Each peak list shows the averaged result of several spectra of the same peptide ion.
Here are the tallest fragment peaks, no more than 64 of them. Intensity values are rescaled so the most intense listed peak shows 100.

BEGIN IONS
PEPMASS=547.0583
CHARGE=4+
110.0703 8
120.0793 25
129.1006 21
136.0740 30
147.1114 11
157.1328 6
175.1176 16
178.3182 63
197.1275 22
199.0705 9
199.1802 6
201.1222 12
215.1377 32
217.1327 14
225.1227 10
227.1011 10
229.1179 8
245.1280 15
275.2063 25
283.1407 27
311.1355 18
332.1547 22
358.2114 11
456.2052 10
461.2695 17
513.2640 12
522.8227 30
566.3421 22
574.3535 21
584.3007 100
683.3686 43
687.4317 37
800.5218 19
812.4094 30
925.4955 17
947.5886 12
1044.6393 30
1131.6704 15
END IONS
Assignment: KPETGAVELESPFILLADKK
Match confidence: 99%
Formula: C100H165N23O31 | Monoisotopic mass: 2184.2042 Da | Matched intensity: 70% | From protein: Chaperonin GroEL (groEL, P0A6F5) | Protein positions: 207-226 | Stretches of unproven order: K1-G5, A17-D18
Peak labels:
- y_1, 147.1114
- y_2, 275.2063
- y_4, 461.2695
- y_5, 574.3535
- y_6, 687.4317
- y_7, 800.5218
- y_8, 947.5886
- y_9, 1044.6393
- y_9++, 522.8227
- y_10, 1131.6704
- y_10++, 566.3421
- b_5, 513.2640
- b_6, 584.3007
- b_7, 683.3686
- b_8, 812.4094
- b_9, 925.4955
- y_1-H2O, 129.1006
- internal VE-CO, 201.1222
- internal PF-CO, 217.1327
- internal PE, 227.1011
- internal VE, 229.1179
- internal PF, 245.1280
- internal SPF, 332.1547
- internal PFI, 358.2114
- internal PETGA, 456.2052
- imm. F, 120.0793

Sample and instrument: Species sampled: Escherichia coli. These are HCD spectra.